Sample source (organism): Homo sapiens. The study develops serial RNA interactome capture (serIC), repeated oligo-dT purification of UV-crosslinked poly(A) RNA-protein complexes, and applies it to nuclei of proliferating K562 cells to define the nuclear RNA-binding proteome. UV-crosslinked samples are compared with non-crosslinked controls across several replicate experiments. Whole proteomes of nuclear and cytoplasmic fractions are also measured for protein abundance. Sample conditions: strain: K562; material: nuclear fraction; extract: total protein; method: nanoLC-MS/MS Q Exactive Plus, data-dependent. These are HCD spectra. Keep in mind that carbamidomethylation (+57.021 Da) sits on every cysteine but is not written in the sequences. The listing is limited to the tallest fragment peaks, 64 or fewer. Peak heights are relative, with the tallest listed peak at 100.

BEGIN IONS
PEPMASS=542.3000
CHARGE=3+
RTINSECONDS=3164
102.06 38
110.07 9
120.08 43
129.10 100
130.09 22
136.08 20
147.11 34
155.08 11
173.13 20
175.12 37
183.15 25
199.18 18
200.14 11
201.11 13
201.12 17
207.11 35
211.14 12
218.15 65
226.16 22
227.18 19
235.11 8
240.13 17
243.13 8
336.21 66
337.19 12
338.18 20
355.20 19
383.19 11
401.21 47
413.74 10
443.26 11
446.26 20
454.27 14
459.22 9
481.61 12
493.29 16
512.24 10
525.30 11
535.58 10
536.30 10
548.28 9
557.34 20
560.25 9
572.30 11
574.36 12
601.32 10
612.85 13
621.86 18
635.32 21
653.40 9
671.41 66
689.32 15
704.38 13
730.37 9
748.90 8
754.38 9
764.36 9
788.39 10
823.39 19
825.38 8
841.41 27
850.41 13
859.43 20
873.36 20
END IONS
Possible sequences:
#1 (-17.03)-QASIEKGGSLPKVEAK	0.99
Mods: cyclisation to pyroglutamate on the N-terminus | Chemical formula: C71H121N19O24 | Explained intensity: 54% | Source protein: Nucleophosmin (NPM1, P06748) | Protein's organism: Homo sapiens | Residues the ladder does not order: Q1-A2, S3-I4, V13-E14
Fragment ions: 102.06 -> imm E; 129.10 -> y1-H2O; 130.09 -> y1-NH3; 147.11 -> y1; 155.08 -> a2; 200.14 -> y2-H2O; 201.12 -> y2-NH3; 218.15 -> y2; 336.21 -> y6 2+; 355.20 -> a4; 383.19 -> b4; 446.26 -> y4; 454.27 -> internal PKVE; 481.61 -> y14 3+; 493.29 -> y10 2+; 512.24 -> b5; 525.30 -> internal PKVEA; 536.30 -> parent-H2O 3+; 557.34 -> y11 2+; 574.36 -> y5; 612.85 -> y12-H2O 2+; 621.86 -> y12 2+; 653.40 -> y6-H2O; 671.41 -> y6; 704.38 -> b14 2+; 754.38 -> b8; 823.39 -> b9-H2O; 841.41 -> b9